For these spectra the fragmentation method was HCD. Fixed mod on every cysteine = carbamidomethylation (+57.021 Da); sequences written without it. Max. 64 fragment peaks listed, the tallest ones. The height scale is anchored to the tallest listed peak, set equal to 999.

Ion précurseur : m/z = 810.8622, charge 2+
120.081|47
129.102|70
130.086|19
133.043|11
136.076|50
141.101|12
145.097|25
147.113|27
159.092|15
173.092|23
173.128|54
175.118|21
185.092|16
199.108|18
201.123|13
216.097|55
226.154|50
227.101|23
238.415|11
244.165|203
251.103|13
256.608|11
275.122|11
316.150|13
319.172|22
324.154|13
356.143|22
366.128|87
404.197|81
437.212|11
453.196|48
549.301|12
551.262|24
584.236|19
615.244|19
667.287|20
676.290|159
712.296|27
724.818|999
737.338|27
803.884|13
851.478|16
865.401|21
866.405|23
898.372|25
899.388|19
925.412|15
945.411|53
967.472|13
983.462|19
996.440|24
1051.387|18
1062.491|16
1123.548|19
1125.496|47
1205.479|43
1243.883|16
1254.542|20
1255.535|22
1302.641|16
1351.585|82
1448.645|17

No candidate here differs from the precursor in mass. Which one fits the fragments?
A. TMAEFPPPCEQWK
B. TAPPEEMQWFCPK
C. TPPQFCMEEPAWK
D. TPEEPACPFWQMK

Which one? B, TAPPEEMQWFCPK.

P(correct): 99%
Annotation: 147.11 -> y1 | 244.17 -> y2 | 404.20 -> y3 | 551.26 -> y4 | 737.34 -> y5 | 865.40 -> y6 | 996.44 -> y7 | 1125.50 -> y8 | 1254.54 -> y9 | 1351.59 -> y10 | 676.29 -> y10^2 | 1448.65 -> y11 | 724.82 -> y11^2 | 173.09 -> b2 | 129.10 -> y1-18 | 130.09 -> y1-17 | 226.15 -> y2-18 | 667.29 -> y10-18^2 | 145.10 -> a2 | 199.11 -> int(PE-28) | 227.10 -> int(PE) | 324.15 -> int(PPE) | 356.14 -> int(PEE) | 453.20 -> int(PPEE) | 584.24 -> int(PPEEM) | 615.24 -> int(PEEMQ) | 712.30 -> int(PPEEMQ) | 120.08 -> F immonium | 133.04 -> C(cam) immonium | 159.09 -> W immonium | 1255.54 -> y9 iso1